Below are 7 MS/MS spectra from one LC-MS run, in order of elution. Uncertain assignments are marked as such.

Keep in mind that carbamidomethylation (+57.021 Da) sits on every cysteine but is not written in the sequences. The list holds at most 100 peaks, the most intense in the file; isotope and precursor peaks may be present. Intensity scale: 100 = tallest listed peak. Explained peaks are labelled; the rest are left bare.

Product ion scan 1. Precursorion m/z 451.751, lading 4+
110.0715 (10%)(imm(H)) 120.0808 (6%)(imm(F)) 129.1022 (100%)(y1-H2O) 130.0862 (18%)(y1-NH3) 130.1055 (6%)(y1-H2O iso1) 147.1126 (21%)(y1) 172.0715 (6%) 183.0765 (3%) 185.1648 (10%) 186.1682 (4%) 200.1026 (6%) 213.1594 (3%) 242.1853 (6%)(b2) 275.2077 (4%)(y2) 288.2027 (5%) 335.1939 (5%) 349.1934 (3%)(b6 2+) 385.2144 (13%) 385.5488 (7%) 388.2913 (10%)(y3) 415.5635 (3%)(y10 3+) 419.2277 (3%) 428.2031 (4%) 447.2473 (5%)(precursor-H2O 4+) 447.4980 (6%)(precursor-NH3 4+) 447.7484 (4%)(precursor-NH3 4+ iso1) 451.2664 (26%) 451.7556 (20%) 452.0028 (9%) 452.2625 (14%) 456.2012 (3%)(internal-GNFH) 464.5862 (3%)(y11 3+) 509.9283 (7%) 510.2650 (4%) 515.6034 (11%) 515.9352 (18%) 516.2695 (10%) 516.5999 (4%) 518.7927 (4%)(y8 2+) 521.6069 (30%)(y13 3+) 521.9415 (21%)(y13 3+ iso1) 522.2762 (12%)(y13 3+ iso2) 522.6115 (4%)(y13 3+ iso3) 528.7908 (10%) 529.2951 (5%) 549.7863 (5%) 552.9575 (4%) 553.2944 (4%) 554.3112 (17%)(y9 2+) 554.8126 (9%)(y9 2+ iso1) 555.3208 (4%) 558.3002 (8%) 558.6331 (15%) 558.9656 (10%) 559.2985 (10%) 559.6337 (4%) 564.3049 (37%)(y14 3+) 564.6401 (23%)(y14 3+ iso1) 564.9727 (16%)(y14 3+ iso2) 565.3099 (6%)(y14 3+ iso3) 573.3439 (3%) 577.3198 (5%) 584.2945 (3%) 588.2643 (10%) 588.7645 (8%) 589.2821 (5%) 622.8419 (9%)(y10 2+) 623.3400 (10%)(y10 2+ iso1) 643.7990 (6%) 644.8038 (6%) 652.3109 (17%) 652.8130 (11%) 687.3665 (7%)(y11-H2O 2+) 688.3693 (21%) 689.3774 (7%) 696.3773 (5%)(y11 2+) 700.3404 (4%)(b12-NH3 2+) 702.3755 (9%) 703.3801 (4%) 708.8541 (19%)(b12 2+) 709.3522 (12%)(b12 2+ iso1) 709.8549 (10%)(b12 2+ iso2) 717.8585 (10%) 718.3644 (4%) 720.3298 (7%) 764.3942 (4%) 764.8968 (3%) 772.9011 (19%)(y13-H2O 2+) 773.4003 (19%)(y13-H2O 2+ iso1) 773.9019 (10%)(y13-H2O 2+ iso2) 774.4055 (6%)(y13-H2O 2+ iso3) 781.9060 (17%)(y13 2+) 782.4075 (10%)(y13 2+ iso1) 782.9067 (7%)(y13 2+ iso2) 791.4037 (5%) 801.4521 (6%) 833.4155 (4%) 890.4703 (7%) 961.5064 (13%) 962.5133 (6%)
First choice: IKGNFHAVYRDDLKK (confidence 0.99)

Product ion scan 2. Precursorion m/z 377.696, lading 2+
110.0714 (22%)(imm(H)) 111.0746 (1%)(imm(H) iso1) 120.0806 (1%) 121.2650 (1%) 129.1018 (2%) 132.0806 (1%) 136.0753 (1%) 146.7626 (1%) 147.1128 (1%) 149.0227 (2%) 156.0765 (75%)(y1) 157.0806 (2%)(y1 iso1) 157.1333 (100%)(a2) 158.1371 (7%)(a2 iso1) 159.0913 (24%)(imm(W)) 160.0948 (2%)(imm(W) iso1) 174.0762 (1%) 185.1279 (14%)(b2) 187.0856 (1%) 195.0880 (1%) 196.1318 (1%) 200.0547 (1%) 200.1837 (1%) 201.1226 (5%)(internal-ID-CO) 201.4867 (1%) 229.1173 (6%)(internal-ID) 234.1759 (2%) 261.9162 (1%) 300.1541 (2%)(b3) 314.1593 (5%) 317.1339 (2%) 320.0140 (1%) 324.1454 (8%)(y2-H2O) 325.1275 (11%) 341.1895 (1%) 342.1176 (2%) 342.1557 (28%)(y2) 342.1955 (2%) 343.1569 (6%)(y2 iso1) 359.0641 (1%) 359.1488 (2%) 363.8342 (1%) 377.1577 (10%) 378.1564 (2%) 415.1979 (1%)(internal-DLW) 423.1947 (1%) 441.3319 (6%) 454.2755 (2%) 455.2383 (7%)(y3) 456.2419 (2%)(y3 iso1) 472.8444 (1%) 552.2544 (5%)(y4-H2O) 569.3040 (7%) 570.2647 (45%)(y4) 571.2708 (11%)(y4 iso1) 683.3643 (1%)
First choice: AIDLWH (confidence 0.98)

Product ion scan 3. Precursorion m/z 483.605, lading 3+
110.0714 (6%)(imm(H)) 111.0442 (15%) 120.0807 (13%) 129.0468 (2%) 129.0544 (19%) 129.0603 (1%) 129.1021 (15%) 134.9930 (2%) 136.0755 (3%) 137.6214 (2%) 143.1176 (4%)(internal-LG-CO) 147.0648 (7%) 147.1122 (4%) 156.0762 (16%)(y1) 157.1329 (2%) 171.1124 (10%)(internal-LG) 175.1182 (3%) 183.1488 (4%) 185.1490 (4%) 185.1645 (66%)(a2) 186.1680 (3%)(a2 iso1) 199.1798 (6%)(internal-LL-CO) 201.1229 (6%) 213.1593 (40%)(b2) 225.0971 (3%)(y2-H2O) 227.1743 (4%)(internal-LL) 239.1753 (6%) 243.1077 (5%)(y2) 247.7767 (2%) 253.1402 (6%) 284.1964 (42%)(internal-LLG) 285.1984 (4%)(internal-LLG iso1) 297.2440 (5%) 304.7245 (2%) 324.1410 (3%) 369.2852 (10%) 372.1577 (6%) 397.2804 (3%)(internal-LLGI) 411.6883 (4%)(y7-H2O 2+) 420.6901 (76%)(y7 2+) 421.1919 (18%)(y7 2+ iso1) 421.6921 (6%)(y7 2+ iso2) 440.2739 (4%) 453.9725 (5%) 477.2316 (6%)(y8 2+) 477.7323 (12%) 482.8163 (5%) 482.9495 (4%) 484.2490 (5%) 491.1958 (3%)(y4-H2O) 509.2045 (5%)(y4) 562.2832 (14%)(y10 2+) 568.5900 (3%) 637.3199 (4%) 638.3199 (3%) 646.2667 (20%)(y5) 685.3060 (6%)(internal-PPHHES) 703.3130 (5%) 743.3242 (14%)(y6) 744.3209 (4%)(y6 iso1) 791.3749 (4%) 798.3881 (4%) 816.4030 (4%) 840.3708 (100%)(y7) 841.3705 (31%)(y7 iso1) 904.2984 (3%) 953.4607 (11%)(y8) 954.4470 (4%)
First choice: VLLGILPPHHESH (confidence 0.99)

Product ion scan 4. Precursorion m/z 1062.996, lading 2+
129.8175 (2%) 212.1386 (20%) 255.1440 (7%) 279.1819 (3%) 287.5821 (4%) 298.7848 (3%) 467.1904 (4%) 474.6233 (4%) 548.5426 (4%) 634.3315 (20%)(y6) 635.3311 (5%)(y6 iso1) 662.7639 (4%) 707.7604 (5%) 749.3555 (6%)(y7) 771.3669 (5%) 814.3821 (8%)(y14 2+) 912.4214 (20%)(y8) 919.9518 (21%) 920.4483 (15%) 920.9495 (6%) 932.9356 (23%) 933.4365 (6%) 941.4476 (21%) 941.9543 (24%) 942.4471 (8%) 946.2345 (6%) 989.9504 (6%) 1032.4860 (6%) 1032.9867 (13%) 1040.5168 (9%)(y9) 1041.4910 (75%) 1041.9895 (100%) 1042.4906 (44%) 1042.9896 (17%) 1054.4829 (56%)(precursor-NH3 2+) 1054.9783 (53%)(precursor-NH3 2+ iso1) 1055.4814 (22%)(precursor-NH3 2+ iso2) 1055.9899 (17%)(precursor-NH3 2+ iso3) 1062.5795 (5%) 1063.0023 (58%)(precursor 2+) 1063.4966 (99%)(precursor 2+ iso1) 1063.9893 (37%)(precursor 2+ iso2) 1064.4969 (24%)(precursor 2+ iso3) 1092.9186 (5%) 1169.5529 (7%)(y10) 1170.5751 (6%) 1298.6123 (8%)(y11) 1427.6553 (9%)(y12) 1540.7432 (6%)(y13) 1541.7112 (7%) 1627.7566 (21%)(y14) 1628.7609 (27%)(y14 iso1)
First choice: [Carbamyl]-SNPRSLEEEKYDMSGARL (confidence 0.90)

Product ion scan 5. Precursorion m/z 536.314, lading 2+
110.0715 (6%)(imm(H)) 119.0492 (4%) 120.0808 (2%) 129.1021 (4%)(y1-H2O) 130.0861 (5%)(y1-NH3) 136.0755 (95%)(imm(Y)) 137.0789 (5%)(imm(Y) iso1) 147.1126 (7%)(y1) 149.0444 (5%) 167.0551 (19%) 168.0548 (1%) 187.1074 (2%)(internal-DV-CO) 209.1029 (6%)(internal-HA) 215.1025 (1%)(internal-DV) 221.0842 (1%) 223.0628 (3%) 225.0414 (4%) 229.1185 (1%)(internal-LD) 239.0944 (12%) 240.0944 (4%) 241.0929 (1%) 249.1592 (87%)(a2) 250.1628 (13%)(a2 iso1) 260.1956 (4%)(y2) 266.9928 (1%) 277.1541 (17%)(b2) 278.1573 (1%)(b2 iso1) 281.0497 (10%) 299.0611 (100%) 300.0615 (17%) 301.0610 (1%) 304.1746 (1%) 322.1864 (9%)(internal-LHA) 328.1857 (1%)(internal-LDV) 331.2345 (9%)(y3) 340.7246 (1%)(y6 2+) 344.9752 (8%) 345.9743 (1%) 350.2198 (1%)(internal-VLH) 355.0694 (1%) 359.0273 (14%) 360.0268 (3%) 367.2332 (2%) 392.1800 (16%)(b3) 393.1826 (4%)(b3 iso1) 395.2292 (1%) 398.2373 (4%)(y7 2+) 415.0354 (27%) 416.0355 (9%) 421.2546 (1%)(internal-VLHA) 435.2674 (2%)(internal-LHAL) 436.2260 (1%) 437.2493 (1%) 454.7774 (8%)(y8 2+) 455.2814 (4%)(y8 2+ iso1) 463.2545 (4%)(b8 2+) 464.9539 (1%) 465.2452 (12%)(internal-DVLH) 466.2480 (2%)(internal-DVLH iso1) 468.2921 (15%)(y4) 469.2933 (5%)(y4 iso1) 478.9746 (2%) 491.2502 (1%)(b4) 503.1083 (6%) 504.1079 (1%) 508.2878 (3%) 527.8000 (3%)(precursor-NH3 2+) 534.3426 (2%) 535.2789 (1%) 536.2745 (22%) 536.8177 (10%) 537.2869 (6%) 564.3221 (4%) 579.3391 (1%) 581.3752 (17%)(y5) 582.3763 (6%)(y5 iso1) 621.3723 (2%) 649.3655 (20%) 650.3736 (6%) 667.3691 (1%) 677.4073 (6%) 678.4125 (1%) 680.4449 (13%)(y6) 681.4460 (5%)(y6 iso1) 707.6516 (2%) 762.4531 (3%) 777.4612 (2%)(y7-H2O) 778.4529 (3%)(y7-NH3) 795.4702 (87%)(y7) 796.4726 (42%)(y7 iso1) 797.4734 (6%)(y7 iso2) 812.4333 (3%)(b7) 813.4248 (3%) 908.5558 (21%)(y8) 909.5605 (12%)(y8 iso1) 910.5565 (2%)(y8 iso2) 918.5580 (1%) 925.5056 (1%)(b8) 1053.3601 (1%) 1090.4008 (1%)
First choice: YLDVLHALK (confidence 0.99)

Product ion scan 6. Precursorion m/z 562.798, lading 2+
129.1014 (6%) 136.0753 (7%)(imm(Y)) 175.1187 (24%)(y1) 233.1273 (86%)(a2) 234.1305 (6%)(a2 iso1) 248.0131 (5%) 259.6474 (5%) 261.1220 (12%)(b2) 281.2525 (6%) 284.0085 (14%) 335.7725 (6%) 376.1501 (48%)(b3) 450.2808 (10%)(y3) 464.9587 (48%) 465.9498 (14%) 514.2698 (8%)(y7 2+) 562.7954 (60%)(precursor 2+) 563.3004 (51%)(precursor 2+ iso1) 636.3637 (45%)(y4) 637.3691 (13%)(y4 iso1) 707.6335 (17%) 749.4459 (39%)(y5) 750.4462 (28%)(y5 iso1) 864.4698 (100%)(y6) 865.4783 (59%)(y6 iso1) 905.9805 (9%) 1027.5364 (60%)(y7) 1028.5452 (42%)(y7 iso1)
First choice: PYDLWFKR (confidence 0.99)

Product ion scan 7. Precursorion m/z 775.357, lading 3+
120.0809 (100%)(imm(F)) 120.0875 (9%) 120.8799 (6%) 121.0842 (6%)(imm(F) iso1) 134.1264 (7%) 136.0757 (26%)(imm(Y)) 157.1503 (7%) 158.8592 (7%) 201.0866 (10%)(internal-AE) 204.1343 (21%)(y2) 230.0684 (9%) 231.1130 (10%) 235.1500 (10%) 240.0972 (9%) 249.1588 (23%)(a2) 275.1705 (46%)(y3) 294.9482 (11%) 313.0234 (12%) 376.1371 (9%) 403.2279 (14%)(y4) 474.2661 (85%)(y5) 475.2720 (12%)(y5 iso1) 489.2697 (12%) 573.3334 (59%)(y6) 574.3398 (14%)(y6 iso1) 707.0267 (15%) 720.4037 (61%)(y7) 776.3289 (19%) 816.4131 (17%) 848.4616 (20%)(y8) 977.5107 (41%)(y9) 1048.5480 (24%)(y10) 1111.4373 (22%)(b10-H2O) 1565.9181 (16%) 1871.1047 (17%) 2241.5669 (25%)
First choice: YIAGTM[Oxidation]EDMTFAEQFVAQAGK (confidence 0.55); YIAGTMEDM[Oxidation]TFAEQFVAQAGK (confidence 0.35)
The site of the modification is ambiguous.

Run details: The sample comes from Homo sapiens. Fragmentation mode: HCD.